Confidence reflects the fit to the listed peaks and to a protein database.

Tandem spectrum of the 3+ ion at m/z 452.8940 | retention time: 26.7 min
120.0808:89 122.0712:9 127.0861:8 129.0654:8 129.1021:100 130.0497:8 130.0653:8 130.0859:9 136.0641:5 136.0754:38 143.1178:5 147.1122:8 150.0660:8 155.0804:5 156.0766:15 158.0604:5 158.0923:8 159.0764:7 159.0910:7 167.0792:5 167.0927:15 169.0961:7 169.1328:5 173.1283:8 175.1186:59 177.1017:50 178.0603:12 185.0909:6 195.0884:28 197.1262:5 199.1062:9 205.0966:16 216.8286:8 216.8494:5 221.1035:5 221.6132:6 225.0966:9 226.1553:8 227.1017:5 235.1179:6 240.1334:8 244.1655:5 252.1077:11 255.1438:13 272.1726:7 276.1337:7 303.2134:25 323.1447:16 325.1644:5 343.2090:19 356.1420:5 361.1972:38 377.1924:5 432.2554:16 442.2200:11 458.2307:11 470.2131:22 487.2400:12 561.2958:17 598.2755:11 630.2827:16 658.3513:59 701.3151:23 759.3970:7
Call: GHGAFQTPEEKR
Match confidence: very strong
Close rivals: -
Molecular formula: C58H89N19O19
Calculated mass: 1355.6582 Da
Intensity explained: 41%
Measured neutral mass: 1355.660 Da
Peptide ends: one end was not made by the enzyme
Stretches of unproven order: G1-H2
Ion assignments:
120.0808: immonium F
158.0923: y1-NH3
167.0927: a2
175.1186: y1
195.0884: b2
252.1077: b3
276.1337: internal-GAF
303.2134: y2
323.1447: b4
356.1420: internal-PEE
432.2554: y3
442.2200: a5
470.2131: b5
561.2958: y4
598.2755: b6
658.3513: y5
759.3970: y6

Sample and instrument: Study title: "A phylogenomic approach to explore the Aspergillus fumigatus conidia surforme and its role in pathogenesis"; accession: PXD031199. Conditions of this sample: material: conidial surface peptides (trypsin shaving); medium: potato dextrose agar. The protease here was trypsin. Instrument used: Q Exactive HF.